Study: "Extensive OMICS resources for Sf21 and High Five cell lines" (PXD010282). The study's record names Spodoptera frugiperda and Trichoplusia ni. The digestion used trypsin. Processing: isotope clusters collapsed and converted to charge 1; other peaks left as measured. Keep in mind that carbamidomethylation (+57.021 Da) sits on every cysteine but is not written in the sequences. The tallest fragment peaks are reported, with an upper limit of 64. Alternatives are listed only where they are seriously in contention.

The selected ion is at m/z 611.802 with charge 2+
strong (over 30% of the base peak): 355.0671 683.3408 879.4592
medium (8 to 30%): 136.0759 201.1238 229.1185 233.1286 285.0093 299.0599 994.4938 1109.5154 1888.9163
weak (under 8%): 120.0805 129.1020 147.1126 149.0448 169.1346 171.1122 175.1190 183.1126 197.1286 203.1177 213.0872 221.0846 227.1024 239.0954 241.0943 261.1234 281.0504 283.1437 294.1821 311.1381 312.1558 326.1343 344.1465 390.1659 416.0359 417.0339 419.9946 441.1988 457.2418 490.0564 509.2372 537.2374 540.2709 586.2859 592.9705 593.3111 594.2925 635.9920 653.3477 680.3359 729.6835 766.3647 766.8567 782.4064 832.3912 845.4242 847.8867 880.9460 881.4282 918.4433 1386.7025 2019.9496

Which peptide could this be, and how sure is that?
LDDPVPEYFK, probability 0.99

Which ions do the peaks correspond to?
imm F: 120.0805
y1-H2O: 129.1020
imm Y: 136.0759
y1: 147.1126
internal PV-CO: 169.1346
internal PV: 197.1286
a2: 201.1238
internal DP: 213.0872
internal PE: 227.1024
b2: 229.1185
internal YF-CO: 283.1437
y2: 294.1821
internal YF: 311.1381
internal DPV: 312.1558
b3-H2O: 326.1343
b3: 344.1465
internal PEY: 390.1659
b4: 441.1988
y3: 457.2418
internal PEYF: 537.2374
b5: 540.2709
y4: 586.2859
y5: 683.3408
b7: 766.3647
y6: 782.4064
y7: 879.4592
y8: 994.4938
y9: 1109.5154

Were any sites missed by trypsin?
No site was missed.

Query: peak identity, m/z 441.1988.
m/z 441.1988 = b4; the first 4 residues (LDDP), charge 1+.